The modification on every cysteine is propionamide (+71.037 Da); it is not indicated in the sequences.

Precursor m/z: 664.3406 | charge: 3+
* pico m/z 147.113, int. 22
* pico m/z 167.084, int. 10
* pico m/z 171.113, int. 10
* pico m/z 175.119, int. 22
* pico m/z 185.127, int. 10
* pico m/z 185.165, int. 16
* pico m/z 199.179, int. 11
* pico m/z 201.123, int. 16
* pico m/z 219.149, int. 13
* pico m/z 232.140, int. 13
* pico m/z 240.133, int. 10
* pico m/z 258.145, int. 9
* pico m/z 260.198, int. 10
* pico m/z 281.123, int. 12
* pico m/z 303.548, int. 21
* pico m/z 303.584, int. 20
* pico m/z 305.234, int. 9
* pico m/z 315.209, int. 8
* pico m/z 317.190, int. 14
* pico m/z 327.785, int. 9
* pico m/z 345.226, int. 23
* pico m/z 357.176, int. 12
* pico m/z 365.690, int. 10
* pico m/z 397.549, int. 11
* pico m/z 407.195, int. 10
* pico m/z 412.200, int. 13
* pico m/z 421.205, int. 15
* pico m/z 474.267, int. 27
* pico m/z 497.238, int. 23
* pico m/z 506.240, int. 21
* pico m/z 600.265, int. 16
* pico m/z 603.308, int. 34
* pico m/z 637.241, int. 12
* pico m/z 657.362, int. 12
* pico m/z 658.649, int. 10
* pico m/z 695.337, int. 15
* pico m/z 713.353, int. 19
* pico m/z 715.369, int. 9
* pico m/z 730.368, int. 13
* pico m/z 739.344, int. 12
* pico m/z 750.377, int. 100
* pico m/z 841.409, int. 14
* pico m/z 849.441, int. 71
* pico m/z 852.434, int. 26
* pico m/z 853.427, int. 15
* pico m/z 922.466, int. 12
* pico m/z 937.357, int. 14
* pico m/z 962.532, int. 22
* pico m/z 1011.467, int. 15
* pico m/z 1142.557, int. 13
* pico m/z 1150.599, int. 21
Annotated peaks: 175.119 [y1], 232.140 [y2], 345.226 [y3], 474.267 [y4], 603.308 [y5], 750.377 [y6], 849.441 [y7], 962.532 [y8], 1150.599 [y10], 853.427 [y16²⁺], 600.265 [b7], 713.353 [b8], 841.409 [b9], 1142.557 [b12], 695.337 [b8-H2O], 1011.467 [b11-H2O], 171.113 [a2], 258.145 [a3]
Sequences that fit: {"TPSEGAGLQSTLVFEEIGR": "high"}
Explained intensity: 51%
Cleavages seen: 12 of 18
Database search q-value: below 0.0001
Precursor neutral mass: 1990.000 Da
Order not fixed by the main ion series: T1-S3, E4-G7, S10-T11

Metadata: The biological material was derived from Bos taurus. Conditions of this sample: strain: German Holstein; material: kidney cortex and medulla; medium: total mixed ration, 15% crude protein. Digestion enzyme: trypsin. Acquisition was done on Q Exactive HF.